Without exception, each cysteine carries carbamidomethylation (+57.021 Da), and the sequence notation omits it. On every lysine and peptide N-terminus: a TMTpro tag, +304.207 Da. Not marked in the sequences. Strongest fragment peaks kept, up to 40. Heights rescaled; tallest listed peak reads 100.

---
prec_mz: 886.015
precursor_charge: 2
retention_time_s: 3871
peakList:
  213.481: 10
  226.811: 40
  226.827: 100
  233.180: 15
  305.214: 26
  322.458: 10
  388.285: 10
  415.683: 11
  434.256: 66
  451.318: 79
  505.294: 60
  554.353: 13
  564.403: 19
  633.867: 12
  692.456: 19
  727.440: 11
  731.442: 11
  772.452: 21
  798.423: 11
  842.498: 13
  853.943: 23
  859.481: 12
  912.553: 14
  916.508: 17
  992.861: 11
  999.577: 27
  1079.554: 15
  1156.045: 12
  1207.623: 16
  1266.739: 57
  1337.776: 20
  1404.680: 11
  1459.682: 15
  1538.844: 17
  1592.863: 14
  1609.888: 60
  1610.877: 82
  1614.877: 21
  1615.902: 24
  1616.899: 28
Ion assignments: 451.32 (y1); 564.40 (y2); 692.46 (y3); 912.55 (y5); 999.58 (y6); 1266.74 (y9); 633.87 (y9++); 1337.78 (y10); 434.26 (b1); 505.29 (b2); 772.45 (b5); 859.48 (b6); 916.51 (b7); 1079.55 (b8); 1207.62 (b9); 305.21 (intact tag)
ID: EAPGLSGYQLK - 99%
Mods: only the fixed ones
Monoisotopic mass: 1770.0173 Da
Matched intensity: 46%
From protein: Subtilisin like serine protease (Bd2545, Q6MK66)
Position in protein: 404-414
Order taken from the database: P3-L5

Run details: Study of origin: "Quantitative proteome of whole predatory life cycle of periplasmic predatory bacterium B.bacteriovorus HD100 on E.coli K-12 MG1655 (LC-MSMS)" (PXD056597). This one is from Bdellovibrio bacteriovorus HD100. The enzyme used for digestion was trypsin. Data were collected on Orbitrap Fusion Lumos.